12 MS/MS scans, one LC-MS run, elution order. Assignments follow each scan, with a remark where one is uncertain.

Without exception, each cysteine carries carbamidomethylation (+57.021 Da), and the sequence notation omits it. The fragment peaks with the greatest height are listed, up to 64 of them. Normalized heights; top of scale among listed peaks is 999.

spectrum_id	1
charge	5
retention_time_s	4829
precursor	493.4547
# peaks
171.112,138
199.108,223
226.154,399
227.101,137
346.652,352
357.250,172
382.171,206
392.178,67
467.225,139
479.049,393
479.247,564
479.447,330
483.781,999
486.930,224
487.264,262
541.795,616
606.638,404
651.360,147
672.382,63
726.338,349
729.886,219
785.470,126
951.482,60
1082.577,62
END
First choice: APEGEAAHAVAPAAHPVRDEEPKL as its M+1 isotope
Reliability: about even, 60%
Lower-ranked matches: something unlisted [about even, 40%]
Peak annotations: y9 2+ at 541.795, y23 5+ iso1 at 479.247, y23 5+ at 479.049, int. PVRDEE at 726.338, y23 5+ iso2 at 479.447, y13 3+ iso1 at 487.264, y13 3+ at 486.930, y13 2+ at 729.886, b8 2+ at 382.171, y3 at 357.250, b10 2+ at 467.225, y9 at 1082.577

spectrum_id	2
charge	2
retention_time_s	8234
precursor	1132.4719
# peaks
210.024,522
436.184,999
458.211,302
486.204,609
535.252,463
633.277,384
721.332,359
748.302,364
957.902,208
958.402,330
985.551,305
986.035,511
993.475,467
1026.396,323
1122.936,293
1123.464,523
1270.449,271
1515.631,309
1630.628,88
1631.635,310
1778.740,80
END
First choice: SGGFHFDYDEDSGKWVCEK as its M+1 isotope
Reliability: almost certain, 99%
Theoretical neutral mass: 2261.9324 Da; Cleavages seen: 9 of 18; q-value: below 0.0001; Taxon: Pseudomonas putida
Peak annotations: y3 at 436.184, b5 at 486.204, parent-NH3 2+ at 1123.464, y8 at 993.475, y4 at 535.252, b6 at 633.277, b7 at 748.302, y5 at 721.332, y15 2+ iso1 at 958.402, b9 at 1026.396, y12 at 1515.631, a5 at 458.211, b11 at 1270.449, y15 2+ at 957.902

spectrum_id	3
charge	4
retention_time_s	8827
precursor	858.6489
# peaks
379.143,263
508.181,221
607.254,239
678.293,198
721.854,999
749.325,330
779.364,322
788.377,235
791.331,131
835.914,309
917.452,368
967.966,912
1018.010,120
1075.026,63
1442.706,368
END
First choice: CAFEVAAYDQGANVTYIDPNSSQIGHKESMK as its M+1 isotope
Reliability: highly likely, 85%
Lower-ranked matches: something unlisted [less likely, 15%]
Theoretical neutral mass: 3429.5606 Da; Cleavages seen: 10 of 30; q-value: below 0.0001; Taxon: Pseudomonas putida
Peak annotations: y13 2+ at 721.854, y17 2+ at 967.966, y13 at 1442.706, y16 2+ at 917.452, b7 at 749.325, y14 2+ at 779.364, y15 2+ at 835.914, b3 at 379.143, b5 at 607.254, b4 at 508.181, b6 at 678.293

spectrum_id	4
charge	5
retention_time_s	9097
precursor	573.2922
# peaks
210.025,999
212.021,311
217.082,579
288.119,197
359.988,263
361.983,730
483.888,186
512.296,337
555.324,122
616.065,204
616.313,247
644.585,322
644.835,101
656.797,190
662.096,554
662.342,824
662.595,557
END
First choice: SEALAQLRPYIVAHMESGGAMHHVTR as its M+1 isotope
Reliability: about even, 60%
Lower-ranked matches: something unlisted [about even, 40%]
Peak annotations: b2 at 217.082, y4 at 512.296, b3 at 288.119, y12 2+ at 656.797, y13 3+ at 483.888

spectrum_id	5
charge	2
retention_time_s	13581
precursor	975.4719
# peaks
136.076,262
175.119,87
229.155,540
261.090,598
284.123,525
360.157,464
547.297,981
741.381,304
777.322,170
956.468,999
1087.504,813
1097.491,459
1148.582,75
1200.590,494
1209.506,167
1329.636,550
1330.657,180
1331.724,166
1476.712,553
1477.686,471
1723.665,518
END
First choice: EMVLFELMGSAGHPQFR as its M+1 isotope
Reliability: almost certain, 99%
Theoretical neutral mass: 1947.9335 Da; Cleavages seen: 10 of 16; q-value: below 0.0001; Taxon: Pseudomonas putida
Peak annotations: y9 at 956.468, y4 at 547.297, y10 at 1087.504, b2 at 261.090, y13 at 1476.712, y12 at 1329.636, y11 at 1200.590, b3 at 360.157, y6 at 741.381, y1 at 175.119

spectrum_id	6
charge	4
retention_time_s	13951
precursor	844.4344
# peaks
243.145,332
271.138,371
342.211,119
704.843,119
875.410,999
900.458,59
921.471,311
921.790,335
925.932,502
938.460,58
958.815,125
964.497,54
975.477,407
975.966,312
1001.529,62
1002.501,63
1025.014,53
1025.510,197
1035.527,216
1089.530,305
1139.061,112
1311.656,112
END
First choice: GGGVVLEPIM(ox)KVEVVTPEDYLGDVMGDLNRR as its M+1 isotope
Reliability: highly likely, 90%
Theoretical neutral mass: 3372.7058 Da; Cleavages seen: 10 of 30; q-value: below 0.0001; Taxon: Pseudomonas putida
Peak annotations: y15 2+ at 875.410, y16 2+ at 925.932, y17 2+ at 975.477, b4 at 271.138, a4 at 243.145, y24 3+ at 921.471, y19 2+ at 1089.530, y18 2+ iso1 at 1025.510, y12 2+ at 704.843, y20 2+ at 1139.061, y25 3+ at 964.497, y18 2+ at 1025.014

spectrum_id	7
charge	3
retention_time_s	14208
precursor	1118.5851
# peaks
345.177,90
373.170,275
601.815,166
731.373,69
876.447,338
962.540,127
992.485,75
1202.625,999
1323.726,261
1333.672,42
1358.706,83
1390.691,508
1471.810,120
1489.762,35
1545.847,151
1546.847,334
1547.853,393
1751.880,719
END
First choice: TLPLHVEATPEGLIYQSIGMPLNFAQTQQR as its M+1 isotope
Reliability: highly likely, 90%
Theoretical neutral mass: 3351.7285 Da; Cleavages seen: 8 of 29; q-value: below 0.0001; Taxon: Pseudomonas putida
Peak annotations: y10 at 1202.625, y12 at 1390.691, y10 2+ at 601.815, b9 at 962.540, b14 at 1471.810, b13 at 1358.706, y8 at 992.485, y6 at 731.373, y11 at 1333.672

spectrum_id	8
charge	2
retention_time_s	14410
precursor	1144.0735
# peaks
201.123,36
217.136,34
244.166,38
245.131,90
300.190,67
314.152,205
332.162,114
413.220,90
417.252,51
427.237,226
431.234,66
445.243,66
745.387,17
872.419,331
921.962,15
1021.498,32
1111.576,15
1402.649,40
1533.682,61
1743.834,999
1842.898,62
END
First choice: MLSIVPLMN(-nh3)GGGLFETGAGGSAPK
Reliability: less likely, 35%
Lower-ranked matches: something unlisted [more likely than not, 65%]
Peak annotations: y19 at 1743.834, y19 2+ at 872.419, b4-H2O at 427.237, b3-H2O at 314.152, b3 at 332.162, b2 at 245.131, int. SIV at 300.190, b4 at 445.243, y20 at 1842.898, y17 at 1533.682, a4 at 417.252, y16 at 1402.649, y2 at 244.166, int. LS at 201.123, a2 at 217.136, y11 at 1021.498, y9 at 745.387, y20 2+ at 921.962

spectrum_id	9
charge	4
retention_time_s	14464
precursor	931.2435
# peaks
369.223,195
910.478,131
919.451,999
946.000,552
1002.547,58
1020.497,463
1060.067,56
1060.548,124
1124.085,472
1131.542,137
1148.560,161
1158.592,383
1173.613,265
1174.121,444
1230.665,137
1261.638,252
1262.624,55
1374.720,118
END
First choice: KLLLQGAEDAKFAFSEAALDQVILQTPEFQVDGK as its M+2 isotope
Reliability: highly likely, 90%
Theoretical neutral mass: 3718.9458 Da; Cleavages seen: 10 of 33; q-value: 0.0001; Taxon: Pseudomonas putida
Peak annotations: y8 at 919.451, b18 2+ at 946.000, b21 2+ at 1124.085, y9 at 1020.497, b22 2+ iso1 at 1174.121, b22 2+ at 1173.613, y11 at 1261.638, y10 at 1148.560, y10-NH3 at 1131.542, b17 2+ at 910.478, y12 at 1374.720, b19 2+ at 1002.547, b20 2+ at 1060.067

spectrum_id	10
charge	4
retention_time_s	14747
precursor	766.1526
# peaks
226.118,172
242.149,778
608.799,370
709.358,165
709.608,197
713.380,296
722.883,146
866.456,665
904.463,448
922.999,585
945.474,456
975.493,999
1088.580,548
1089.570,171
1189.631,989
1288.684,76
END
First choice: IISHEEIEHQISSILTGLYSLGGHRDR as its M+1 isotope
Reliability: about even, 60%
Lower-ranked matches: something unlisted [about even, 40%]
Peak annotations: y16 2+ at 866.456, y17 2+ at 922.999, y25 3+ at 945.474, b10 2+ at 608.799, y25 4+ iso1 at 709.608, y25 4+ at 709.358, y13 2+ at 722.883

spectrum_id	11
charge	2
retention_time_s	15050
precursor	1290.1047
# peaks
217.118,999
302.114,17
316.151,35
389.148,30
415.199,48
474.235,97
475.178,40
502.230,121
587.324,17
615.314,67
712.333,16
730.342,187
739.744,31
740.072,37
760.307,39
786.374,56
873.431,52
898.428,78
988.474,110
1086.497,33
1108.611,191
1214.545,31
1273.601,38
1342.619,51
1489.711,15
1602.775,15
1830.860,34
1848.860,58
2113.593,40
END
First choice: FGAQPTQVDGVDGVCFSVWAPNAR as its M+1 isotope
Reliability: about even, 45%
Lower-ranked matches: something unlisted [about even, 55%]
Peak annotations: b7 at 730.342, y17 at 1848.860, y17-H2O at 1830.860, b7-H2O at 712.333

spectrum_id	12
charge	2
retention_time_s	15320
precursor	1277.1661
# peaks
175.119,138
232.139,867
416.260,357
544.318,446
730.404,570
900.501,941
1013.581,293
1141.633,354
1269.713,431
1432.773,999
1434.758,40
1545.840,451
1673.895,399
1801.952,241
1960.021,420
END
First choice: SSALSFGTQQIYQQLGLWQAIGR as its M+1 isotope
Reliability: almost certain, 99%
Theoretical neutral mass: 2551.3183 Da; Cleavages seen: 14 of 22; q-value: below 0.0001; Taxon: Pseudomonas putida
Peak annotations: y12 at 1432.773, y8 at 900.501, y2 at 232.139, y6 at 730.404, y13 at 1545.840, y5 at 544.318, y11 at 1269.713, y17 at 1960.021, y14 at 1673.895, y4 at 416.260, y10 at 1141.633, y9 at 1013.581, y15 at 1801.952, y1 at 175.119

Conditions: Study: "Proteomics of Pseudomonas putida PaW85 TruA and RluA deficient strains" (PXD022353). Organism: Pseudomonas putida KT2440. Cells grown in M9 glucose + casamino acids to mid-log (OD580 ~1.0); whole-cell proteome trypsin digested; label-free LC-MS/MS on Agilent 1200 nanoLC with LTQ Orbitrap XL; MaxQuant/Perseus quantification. The sample: strain: PaW85 (KT2440 isogenic); material: whole cells; genotype: wild type; medium: M9 glucose + casamino acids; time: mid-log phase. enzyme=trypsin. The experiment used LTQ Orbitrap XL as its mass spectrometer.